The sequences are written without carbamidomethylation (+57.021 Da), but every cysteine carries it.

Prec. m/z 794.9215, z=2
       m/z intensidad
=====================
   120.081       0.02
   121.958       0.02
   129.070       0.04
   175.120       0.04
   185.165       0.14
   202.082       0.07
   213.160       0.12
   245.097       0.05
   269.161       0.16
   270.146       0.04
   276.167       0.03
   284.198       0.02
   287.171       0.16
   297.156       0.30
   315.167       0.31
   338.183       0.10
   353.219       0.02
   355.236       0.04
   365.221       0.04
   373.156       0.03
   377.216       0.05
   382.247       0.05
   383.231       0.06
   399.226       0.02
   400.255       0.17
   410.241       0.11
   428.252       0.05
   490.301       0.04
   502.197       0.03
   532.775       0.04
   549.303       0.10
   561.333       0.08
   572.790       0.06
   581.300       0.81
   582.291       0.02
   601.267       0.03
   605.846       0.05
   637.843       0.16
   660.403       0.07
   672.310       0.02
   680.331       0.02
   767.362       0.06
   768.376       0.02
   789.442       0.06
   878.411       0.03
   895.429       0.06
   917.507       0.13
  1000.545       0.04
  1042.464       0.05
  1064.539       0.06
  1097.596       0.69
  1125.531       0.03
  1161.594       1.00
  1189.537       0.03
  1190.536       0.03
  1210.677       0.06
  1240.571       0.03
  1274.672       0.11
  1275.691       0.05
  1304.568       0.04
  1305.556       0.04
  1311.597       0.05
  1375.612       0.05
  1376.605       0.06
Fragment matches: 175.120 = y1+ +R; 276.167 = y2+ +T; 377.216 = y3+ +T; 490.301 = y4+ +L; 561.333 = y5+ +A; 660.403 = y6+ +V; 789.442 = y7+ +E; 917.507 = y8+ +Q; 1064.539 = y9+ +M(ox); 532.775 = y9++; 1161.594 = y10+ +P; 581.300 = y10++; 1274.672 = y11+ +L; 637.843 = y11++; 202.082 = b3+ +GGS; 315.167 = b4+ +I; 428.252 = b5+ +L; 1000.545 = y9-CH4SO+; 1097.596 = y10-CH4SO+; 549.303 = y10-CH4SO++; 572.790 = y10-NH3++; 1210.677 = y11-CH4SO+; 605.846 = y11-CH4SO++; 297.156 = b4-H2O+; 410.241 = b5-H2O+; 287.171 = a4+; 400.255 = a5+; 245.097 = internal PM(ox); 373.156 = internal PM(ox)Q; 502.197 = internal PM(ox)QE; 601.267 = internal PM(ox)QEV
What it could be:
#1 GGSILPM(ox)QEVALTTR, probability 99%
Modified residues: oxidation on M7
Molecular formula: C67H117N19O23S
Mass error: -0.4 ppm
Matched intensity: 76%
Bonds covered: 12 of 14
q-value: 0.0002
Likely co-fragmented peptide: VLADFM(ox)QSVQDYR (2+, m/z 794.38): 213.160 = b2+; 284.198 = b3+; 338.183 = y2+; 399.226 = b4+; 895.429 = y7+; 1042.464 = y8+; 1189.537 = y9+

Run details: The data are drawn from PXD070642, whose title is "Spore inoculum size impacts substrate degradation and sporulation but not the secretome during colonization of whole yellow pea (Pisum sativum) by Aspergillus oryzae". The study's record names Lathyrus oleraceus and Aspergillus oryzae RIB40. Sample conditions: material: aqueous extract of colonized pea; time: 7 days; medium: whole yellow pea (solid-state fermentation). The digestion used trypsin. Spectra were acquired on Orbitrap Exploris 480.